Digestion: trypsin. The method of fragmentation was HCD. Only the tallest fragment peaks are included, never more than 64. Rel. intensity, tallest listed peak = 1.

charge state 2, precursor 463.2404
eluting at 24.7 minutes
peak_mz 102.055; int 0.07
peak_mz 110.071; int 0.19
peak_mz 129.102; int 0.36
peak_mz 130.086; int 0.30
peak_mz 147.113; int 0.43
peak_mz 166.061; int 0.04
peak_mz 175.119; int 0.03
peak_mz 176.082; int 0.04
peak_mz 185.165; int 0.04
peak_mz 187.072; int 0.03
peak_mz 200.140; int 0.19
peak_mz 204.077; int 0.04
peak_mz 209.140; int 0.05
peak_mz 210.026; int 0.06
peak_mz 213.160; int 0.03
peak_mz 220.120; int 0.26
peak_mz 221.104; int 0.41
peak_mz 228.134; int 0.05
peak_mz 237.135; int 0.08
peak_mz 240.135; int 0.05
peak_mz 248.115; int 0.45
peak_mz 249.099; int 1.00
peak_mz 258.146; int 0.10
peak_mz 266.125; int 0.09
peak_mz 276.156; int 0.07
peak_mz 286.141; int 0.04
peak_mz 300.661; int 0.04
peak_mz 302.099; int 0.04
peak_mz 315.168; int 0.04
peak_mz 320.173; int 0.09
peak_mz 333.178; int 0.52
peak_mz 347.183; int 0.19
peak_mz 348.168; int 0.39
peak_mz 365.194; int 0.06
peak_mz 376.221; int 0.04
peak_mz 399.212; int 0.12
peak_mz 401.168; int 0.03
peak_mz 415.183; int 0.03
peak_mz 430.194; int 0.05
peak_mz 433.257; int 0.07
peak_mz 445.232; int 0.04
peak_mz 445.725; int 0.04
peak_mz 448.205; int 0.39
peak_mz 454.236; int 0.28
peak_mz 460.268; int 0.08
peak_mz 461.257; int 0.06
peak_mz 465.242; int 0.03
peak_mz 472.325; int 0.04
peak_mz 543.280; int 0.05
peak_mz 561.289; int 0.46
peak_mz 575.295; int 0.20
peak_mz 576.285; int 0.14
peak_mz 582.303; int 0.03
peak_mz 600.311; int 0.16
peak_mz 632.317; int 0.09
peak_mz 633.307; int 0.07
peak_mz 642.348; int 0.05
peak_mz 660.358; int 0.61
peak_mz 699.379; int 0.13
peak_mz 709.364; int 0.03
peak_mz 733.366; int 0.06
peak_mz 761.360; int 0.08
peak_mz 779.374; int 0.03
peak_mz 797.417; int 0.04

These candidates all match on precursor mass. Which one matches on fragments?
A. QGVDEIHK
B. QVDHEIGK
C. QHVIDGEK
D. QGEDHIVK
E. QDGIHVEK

It's C: QHVIDGEK.

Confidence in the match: 0.99
Identified fragments:
102.055,imm E
110.071,imm H
129.102,y1-H2O
130.086,y1-NH3
147.113,y1
185.165,int VI-CO
187.072,int GE
209.140,int HV-CO
213.160,int VI
237.135,int HV
248.115,b2-H2O
249.099,b2-NH3
258.146,y2-H2O
266.125,b2
276.156,y2
286.141,int IDG
302.099,int DGE
315.168,y3-H2O
333.178,y3
347.183,b3-H2O
348.168,b3-NH3
365.194,b3
399.212,y7^2
415.183,int IDGE
430.194,y4-H2O
448.205,y4
454.236,precursor-H2O^2
460.268,b4-H2O
543.280,y5-H2O
561.289,y5
575.295,b5-H2O
632.317,b6-H2O
642.348,y6-H2O
660.358,y6
761.360,b7-H2O
779.374,b7
797.417,y7